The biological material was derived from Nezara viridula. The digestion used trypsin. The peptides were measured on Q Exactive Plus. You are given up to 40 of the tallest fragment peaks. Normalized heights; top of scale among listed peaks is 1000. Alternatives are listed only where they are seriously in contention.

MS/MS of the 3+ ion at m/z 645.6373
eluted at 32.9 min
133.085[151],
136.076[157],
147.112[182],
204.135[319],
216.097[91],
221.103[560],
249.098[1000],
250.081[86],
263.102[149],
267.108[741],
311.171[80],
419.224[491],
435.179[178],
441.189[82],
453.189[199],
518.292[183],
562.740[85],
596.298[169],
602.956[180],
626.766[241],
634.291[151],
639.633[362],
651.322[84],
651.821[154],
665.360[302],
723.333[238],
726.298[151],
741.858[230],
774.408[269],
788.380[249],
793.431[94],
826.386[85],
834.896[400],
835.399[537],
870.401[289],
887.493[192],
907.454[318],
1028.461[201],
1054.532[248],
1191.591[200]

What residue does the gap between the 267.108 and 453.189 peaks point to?
A gap of 186.081 fits tryptophan (W), residue mass 186.079.

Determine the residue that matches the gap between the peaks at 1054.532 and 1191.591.
A residue mass of 137.059, that of histidine (H), matches the observed gap of 137.059.

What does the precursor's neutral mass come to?
In daltons, 1933.890, from (m/z − 1.00728) × 3.

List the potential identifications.
EHWYQHFNQFVSQGK
P(correct): 99%

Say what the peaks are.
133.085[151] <unassigned>,
136.076[157] <imm. Y>,
147.112[182] <y1+>,
204.135[319] <y2+>,
216.097[91] <int SQ>,
221.103[560] <unassigned>,
249.098[1000] <b2-H2O+>,
250.081[86] <unassigned>,
263.102[149] <unassigned>,
267.108[741] <b2+>,
311.171[80] <unassigned>,
419.224[491] <y4+>,
435.179[178] <b3-H2O+>,
441.189[82] <b6++>,
453.189[199] <b3+>,
518.292[183] <y5+>,
562.740[85] <b8-H2O++>,
596.298[169] <y10++>,
602.956[180] <unassigned>,
626.766[241] <b9-H2O++>,
634.291[151] <unassigned>,
639.633[362] <prec-H2O+++>,
651.322[84] <y11-H2O++>,
651.821[154] <y11-NH3++>,
665.360[302] <y6+>,
723.333[238] <unassigned>,
726.298[151] <b5-H2O+>,
741.858[230] <y12++>,
774.408[269] <unassigned>,
788.380[249] <unassigned>,
793.431[94] <unassigned>,
826.386[85] <y13-NH3++>,
834.896[400] <y13++>,
835.399[537] <y13++ isotope>,
870.401[289] <unassigned>,
887.493[192] <unassigned>,
907.454[318] <y8+>,
1028.461[201] <unassigned>,
1054.532[248] <y9+>,
1191.591[200] <y10+>

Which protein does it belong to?
Uncharacterized protein (NEZAVI_LOCUS7854, A0A9P0MPP3), residues 165 to 179.

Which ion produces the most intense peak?
That peak, m/z 249.098, is b2-H2O+: the first 2 residues (EH), charge 1+ after loss of water.

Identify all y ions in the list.
y1, y2, y4, y5, y6, y8, y9, y10, y12 and y13.